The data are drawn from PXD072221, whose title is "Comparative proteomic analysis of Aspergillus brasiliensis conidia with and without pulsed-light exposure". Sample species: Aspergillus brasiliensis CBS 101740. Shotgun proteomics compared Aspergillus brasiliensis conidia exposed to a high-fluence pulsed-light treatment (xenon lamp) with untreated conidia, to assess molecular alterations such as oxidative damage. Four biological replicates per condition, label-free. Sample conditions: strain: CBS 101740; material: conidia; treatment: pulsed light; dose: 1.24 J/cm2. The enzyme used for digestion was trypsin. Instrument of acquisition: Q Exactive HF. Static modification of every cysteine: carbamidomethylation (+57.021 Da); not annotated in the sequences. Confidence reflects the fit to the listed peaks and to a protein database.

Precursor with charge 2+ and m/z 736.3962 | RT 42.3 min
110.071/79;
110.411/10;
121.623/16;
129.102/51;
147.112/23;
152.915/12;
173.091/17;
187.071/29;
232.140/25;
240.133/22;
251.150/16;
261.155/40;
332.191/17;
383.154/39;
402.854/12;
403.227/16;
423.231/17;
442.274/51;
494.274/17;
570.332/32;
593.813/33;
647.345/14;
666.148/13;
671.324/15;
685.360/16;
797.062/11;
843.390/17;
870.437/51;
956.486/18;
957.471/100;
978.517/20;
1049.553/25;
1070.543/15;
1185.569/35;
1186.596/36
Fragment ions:
y1	147.112
y2	261.155
y3	332.191
y4	403.227
y9	978.517
y10	1049.553
y11	1186.596
y11^2	593.813
b2	173.091
b4	423.231
b5	494.274
b8	843.390
b9	956.486
y1-H2O	129.102
immonium H	110.071
Best match: TAIHAYADLIAANK
ID confidence: very strong
Modified residues: none; Theoretical neutral mass: 1470.7831 Da; Mass error: -3.6 ppm; Explained intensity: 44%; Bonds covered: 10 of 13; Source protein: aldehyde dehydrogenase (NAD(+)) (ASPBRDRAFT_50012, A0A1L9UZG1); Taxon: Aspergillus brasiliensis; Precursor neutral mass: 1470.778 Da
Likely also present: EGVDLSGQDQPLGR, 2+, precursor 735.86. Ions: b2 187.071, y2 232.140, y4 442.274, y5 570.332, y6 685.360, y8 870.437, y9 957.471